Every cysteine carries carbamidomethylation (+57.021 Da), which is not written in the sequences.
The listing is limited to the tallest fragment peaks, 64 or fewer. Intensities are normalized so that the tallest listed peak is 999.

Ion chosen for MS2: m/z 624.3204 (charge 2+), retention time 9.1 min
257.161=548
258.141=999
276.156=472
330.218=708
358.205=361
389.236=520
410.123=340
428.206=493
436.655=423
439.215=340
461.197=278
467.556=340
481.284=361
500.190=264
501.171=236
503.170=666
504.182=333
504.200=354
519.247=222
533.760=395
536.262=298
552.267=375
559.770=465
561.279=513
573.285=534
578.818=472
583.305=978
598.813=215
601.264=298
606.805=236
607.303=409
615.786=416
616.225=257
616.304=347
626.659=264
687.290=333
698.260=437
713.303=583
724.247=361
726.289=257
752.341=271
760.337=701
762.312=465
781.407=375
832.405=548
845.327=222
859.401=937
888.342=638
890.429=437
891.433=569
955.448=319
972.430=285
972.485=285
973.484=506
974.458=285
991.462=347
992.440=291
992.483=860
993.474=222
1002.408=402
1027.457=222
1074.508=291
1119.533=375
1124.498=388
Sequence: KQTCQNVLEK (98%)
Chemical formula: C51H90N16O18S
Calculated mass: 1246.6340 Da
Error: -6.2 ppm
Share of listed intensity explained: 30%
Protein's organism: Rattus norvegicus
Fragment annotation:
ion	m/z
y2 +EK	276.16
y3 +L	389.24
y7	890.43
y8 +T	991.46
y9 +Q	1119.53
b2 +KQ	257.16
b3 +T	358.21
b6 +CQN	760.34
b7 +V	859.40
b8 +L	972.49
y2-H2O	258.14
y8-H2O	973.48
y8-NH3	974.46
b8-NH3	955.45
a3	330.22
int. TCQN	504.18

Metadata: The sample comes from Rattus norvegicus. Sample conditions: material: primary oligodendrocyte culture cells; treatment: anti-PAK1 immunoprecipitation; time: 4 days in vitro; extract: PAK1 immunoprecipitate, in-gel trypsin digest. Digestion protease: trypsin. Instrument | timsTOF Pro.